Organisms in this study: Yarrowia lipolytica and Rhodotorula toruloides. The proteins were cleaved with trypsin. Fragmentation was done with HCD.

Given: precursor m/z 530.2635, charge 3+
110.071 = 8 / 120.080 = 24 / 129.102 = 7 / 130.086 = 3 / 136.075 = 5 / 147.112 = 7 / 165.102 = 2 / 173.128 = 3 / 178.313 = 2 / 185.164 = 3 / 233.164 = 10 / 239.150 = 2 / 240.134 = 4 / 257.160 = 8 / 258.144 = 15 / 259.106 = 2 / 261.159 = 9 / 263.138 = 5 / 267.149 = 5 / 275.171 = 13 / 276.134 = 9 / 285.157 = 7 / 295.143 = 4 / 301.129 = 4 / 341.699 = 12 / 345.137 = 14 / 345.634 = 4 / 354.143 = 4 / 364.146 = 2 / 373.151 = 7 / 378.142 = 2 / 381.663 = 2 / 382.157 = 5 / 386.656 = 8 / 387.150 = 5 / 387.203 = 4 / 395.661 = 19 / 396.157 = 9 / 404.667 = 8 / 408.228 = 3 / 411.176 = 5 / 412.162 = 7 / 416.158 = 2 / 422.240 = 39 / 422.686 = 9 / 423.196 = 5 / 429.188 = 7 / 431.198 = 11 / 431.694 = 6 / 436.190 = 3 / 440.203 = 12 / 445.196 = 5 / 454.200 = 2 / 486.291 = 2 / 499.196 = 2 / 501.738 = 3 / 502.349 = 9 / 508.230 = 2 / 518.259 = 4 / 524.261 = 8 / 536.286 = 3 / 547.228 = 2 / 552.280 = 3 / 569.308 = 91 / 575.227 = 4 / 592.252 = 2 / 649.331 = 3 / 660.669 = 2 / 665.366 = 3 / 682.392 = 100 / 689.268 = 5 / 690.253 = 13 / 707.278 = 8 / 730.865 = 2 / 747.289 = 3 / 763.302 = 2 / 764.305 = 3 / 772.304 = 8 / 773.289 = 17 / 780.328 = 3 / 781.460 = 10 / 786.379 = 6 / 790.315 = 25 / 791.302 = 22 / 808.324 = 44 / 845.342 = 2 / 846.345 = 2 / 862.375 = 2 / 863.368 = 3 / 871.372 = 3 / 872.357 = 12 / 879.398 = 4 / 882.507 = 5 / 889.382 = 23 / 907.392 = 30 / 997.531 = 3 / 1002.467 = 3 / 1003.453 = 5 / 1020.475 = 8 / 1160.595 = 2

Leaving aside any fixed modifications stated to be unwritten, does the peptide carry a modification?
No, none to report.

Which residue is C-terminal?
Lysine, i.e. K.

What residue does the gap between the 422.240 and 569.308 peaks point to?
Here the gap is 147.068, a match for phenylalanine (F) with its residue mass of 147.068.

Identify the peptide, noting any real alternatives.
{"QYHYDTVLFFQK": 0.99}

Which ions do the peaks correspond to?
147.112 → y1
275.171 → y2
422.240 → y3
569.308 → y4
285.157 → y4^2
682.392 → y5
341.699 → y5^2
781.460 → y6
882.507 → y7
997.531 → y8
1160.595 → y9
649.331 → y10^2
730.865 → y11^2
429.188 → b3
592.252 → b4
707.278 → b5
354.143 → b5^2
808.324 → b6
404.667 → b6^2
907.392 → b7
454.200 → b7^2
1020.475 → b8
129.102 → y1-H2O
130.086 → y1-NH3
257.160 → y2-H2O
258.144 → y2-NH3
552.280 → y4-NH3
665.366 → y5-NH3
411.176 → b3-H2O
412.162 → b3-NH3
575.227 → b4-NH3
689.268 → b5-H2O
690.253 → b5-NH3
345.137 → b5-H2O^2
790.315 → b6-H2O
791.302 → b6-NH3
395.661 → b6-H2O^2
396.157 → b6-NH3^2
889.382 → b7-H2O
445.196 → b7-H2O^2
1002.467 → b8-H2O
1003.453 → b8-NH3
501.738 → b8-H2O^2
780.328 → a6
879.398 → a7
524.261 → prec-H2O^3
233.164 → internal-LF-CO
261.159 → internal-LF
267.149 → internal-FF-CO
276.134 → internal-FQ
295.143 → internal-FF
301.129 → internal-YH
408.228 → internal-LFF
416.158 → internal-HYD
536.286 → internal-LFFQ
110.071 → immonium H
120.080 → immonium F
136.075 → immonium Y

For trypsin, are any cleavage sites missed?
No.